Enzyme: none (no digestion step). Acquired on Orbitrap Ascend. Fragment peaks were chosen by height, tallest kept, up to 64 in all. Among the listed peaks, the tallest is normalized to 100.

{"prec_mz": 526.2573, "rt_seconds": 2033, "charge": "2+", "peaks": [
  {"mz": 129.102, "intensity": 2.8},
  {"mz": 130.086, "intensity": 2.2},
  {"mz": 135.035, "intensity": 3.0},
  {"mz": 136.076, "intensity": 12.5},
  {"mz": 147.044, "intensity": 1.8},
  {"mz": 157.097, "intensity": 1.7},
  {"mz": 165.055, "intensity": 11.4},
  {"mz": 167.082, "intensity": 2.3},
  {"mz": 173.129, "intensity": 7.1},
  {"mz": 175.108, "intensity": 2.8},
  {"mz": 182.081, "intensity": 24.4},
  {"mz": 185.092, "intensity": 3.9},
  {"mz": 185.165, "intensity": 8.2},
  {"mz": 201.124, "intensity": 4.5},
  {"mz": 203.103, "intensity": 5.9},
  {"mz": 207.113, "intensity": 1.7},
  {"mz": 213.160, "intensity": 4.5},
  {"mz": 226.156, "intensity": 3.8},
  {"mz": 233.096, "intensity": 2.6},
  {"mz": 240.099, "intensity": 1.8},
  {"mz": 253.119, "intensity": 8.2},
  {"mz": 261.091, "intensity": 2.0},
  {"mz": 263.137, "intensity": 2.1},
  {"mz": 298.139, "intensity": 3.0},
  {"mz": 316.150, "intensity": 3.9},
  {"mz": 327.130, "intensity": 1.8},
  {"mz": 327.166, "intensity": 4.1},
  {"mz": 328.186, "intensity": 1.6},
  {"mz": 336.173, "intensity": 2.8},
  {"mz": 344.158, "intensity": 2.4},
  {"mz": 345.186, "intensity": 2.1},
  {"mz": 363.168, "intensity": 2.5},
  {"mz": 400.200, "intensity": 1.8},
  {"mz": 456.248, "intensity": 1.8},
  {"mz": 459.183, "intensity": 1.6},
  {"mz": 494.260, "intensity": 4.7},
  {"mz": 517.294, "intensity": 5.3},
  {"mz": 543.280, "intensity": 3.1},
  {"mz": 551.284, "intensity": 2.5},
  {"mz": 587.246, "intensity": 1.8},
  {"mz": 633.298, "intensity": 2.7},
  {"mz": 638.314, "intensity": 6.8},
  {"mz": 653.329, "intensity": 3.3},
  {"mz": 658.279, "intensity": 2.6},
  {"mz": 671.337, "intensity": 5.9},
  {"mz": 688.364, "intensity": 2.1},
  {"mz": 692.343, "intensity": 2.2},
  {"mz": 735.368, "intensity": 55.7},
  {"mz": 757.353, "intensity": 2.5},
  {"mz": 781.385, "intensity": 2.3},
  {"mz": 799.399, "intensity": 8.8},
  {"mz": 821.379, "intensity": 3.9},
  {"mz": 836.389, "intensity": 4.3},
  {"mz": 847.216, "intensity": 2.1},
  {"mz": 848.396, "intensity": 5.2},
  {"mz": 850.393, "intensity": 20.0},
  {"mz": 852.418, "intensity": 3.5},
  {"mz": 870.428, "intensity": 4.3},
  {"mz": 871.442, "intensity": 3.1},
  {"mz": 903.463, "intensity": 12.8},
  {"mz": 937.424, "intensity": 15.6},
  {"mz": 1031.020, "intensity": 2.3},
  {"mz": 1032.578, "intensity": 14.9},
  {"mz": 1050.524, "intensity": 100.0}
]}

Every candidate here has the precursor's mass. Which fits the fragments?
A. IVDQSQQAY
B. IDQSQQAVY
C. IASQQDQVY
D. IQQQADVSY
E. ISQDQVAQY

The answer is A, IVDQSQQAY. Matches (b and y ions) = 9 for A, 2 for B, 2 for C, 2 for D and 4 for E.

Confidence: almost certain, 99%
Peak labels: {"136.076": "imm. Y", "182.081": "y1", "185.165": "a2", "213.160": "b2", "253.119": "y2", "328.186": "b3", "344.158": "QSQ internal", "363.168": "y3-H2O", "456.248": "b4", "459.183": "DQSQ internal", "543.280": "b5", "653.329": "b6-H2O", "671.337": "b6", "781.385": "b7-H2O", "799.399": "b7", "852.418": "b8-H2O", "870.428": "b8"}